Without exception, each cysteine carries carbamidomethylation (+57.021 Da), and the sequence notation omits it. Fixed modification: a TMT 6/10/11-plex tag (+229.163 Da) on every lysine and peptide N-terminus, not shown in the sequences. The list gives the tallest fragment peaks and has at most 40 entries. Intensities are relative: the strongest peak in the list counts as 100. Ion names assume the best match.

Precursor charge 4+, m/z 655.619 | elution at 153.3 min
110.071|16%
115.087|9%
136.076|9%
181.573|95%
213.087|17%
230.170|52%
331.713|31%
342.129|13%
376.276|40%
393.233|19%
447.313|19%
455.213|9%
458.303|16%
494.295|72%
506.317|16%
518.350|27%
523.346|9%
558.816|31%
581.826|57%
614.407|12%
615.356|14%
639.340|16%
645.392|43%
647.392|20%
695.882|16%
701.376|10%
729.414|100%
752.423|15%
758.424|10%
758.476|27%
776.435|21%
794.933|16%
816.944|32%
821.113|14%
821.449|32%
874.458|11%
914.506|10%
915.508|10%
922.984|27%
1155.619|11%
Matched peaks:
376.276	y1
447.313	y2
518.350	y3
647.392	y4
776.435	y5
581.826	y8++
639.340	y9++
695.882	y10++
752.423	y11++
816.944	y12++
874.458	y13++
922.984	y14++
393.233	b1
506.317	b2
331.713	b3++
494.295	b6++
558.816	b7++
615.356	b8++
729.414	b10++
794.933	b11++
701.376	b15+++
758.424	y5-H2O
915.508	y6-NH3
645.392	b3-NH3
758.476	b4-NH3
213.087	int PD
342.129	int PDE
455.213	int IPDE
136.076	immonium Y
230.170	intact tag
Best hit: YLRIPDEIIDMVREEAAK [99%]
Modified residues: only the fixed ones; Monoisotopic mass: 2618.4508 Da; Backbone bonds with an ion: 16 of 17; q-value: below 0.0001; Protein match: U6 snRNA-associated Sm-like protein LSm4 (Lsm4, Q9QXA5); Protein positions: 68-85; Species: Mus musculus; Order taken from the database: V12-R13

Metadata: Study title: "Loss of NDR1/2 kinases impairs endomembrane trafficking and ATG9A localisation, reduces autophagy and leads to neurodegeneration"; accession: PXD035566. The biological source of the sample is Mus musculus. The sample: strain: C57BL/6J background; material: hippocampus; time: postnatal day 20; extract: total proteome (phospho-enrichment flow-through), high-pH reversed-phase fraction; tmt mix: 5 control and 5 Ndr1/2 double knockout hippocampi; fraction: high-pH fraction 4. For digestion, trypsin was used. Instrument used: Orbitrap Eclipse. Fragmentation used: HCD.